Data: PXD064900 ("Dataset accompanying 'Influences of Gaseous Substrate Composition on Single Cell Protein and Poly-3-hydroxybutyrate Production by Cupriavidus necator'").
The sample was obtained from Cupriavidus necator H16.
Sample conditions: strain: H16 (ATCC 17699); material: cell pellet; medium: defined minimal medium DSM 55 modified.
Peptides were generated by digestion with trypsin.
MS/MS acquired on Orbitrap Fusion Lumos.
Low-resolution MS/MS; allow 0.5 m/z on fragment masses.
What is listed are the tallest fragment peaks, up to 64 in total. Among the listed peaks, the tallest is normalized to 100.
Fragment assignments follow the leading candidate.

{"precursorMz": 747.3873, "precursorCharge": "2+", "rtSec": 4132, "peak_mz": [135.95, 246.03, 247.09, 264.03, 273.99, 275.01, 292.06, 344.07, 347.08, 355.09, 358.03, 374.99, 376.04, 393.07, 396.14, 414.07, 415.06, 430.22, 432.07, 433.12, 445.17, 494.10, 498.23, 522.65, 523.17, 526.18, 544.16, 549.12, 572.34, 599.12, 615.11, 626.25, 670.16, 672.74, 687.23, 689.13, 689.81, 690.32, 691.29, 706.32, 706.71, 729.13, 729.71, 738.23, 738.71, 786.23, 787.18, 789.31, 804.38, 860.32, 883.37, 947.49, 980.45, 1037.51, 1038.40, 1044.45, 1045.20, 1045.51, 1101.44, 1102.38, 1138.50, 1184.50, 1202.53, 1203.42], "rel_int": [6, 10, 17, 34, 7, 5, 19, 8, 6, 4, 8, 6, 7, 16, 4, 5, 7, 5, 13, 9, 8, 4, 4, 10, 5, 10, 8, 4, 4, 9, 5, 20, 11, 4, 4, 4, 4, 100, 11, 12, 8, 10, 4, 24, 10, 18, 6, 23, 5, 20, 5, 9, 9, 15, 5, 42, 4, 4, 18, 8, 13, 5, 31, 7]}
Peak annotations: 246.03 y2 +VK | 347.08 y3 +T | 494.10 y4 +M[Oxidation] | 690.32 y6 +PV | 789.31 y7 +V | 860.32 y8 +A | 947.49 y9 +S | 1044.45 y10 +P | 522.65 y10 2+ | 1101.44 y11 +G | 1202.53 y12 +T | 292.06 b2 +QY | 393.07 b3 +T | 804.38 b8 | 1184.50 y12-H2O | 273.99 b2-H2O | 374.99 b3-H2O | 376.04 b3-NH3 | 432.07 b4-H2O | 687.23 b7-H2O | 786.23 b8-H2O | 883.37 b9-H2O | 264.03 a2 | 738.23 precursor-H2O 2+ | 135.95 Y immonium | 691.29 y6 iso1 | 1102.38 y11 iso1 | 1203.42 y12 iso1
Interpretation: QYTGPSAVPVM[Oxidation]TVK
Probability: 0.99
Runners-up: n/a
Modifications: oxidation on M11
Precursor mass error: +0.3 ppm
Intensity explained: 63%
Cleavages seen: 10 of 13
Protein: NirD/YgiW/YdeI family stress tolerance protein (H16_B0194, Q0K4S9)
Protein positions: 24-37
Organism: Cupriavidus necator
Measured neutral mass: 1492.760 Da
Termini: one end was not made by the enzyme
Residues the ladder does not order: Q1-Y2, P9-V10, V13-K14